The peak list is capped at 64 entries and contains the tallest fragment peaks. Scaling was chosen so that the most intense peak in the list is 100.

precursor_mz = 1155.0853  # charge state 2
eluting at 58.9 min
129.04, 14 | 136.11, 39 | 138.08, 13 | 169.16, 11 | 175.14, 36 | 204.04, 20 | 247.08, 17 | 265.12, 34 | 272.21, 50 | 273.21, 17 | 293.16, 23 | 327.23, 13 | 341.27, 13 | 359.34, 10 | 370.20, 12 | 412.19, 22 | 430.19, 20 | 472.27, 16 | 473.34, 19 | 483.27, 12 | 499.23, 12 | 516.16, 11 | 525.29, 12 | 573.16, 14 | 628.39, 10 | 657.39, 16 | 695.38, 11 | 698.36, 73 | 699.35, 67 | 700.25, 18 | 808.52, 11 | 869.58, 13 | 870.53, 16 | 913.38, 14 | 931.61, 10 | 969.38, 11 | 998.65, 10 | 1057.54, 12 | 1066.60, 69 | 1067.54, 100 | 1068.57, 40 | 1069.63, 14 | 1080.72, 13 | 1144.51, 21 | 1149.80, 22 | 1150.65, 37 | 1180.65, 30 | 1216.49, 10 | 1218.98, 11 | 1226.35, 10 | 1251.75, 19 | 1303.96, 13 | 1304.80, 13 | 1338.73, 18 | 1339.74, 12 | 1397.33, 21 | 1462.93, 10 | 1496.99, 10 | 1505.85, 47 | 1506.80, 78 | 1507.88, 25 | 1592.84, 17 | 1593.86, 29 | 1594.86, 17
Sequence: ASSLAASESPASALPTGIPEAEPR
Chance of being right: 90%
Modified residues: none | Calculated monoisotopic mass: 2308.1547 Da | Error: +0.6 ppm | Share of listed intensity explained: 32% | Bonds covered: 10 of 23 | Protein match: NHS-like protein 3 (Nhsl3, A2A7S8) | Organism: Mus musculus | Precursor neutral mass: 2308.156 Da | Order not fixed by the main ion series: A1-L4, A6-E8, P10-L14, T16-I18, P19-E20, A21-E22
Identified fragments: 175.14 [y(1)], 272.21 [y(2)], 472.27 [y(4)], 698.36 [y(6)], 969.38 [y(9)], 1066.60 [y(10)], 1505.85 [y(15)], 1592.84 [y(16)], 359.34 [b(4)], 430.19 [b(5)], 931.61 [y(19)-H2O++], 341.27 [b(4)-H2O], 412.19 [b(5)-H2O], 483.27 [b(6)-H2O], 1593.86 [b(18)-H2O], 473.34 [a(6)], 1594.86 [b(18)-H2O isotope]

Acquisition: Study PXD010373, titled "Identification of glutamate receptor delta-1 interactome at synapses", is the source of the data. Origin (species): Mus musculus. Sample details: strain: Swiss; material: brain synaptic membrane fraction; time: postnatal day 15; extract: immunoprecipitation, on-bead tryptic digest. For digestion, trypsin was used. The measurements used Orbitrap Fusion Lumos as the mass spectrometer and HCD for fragmentation. MS2 resolution: low (0.5 m/z tolerance).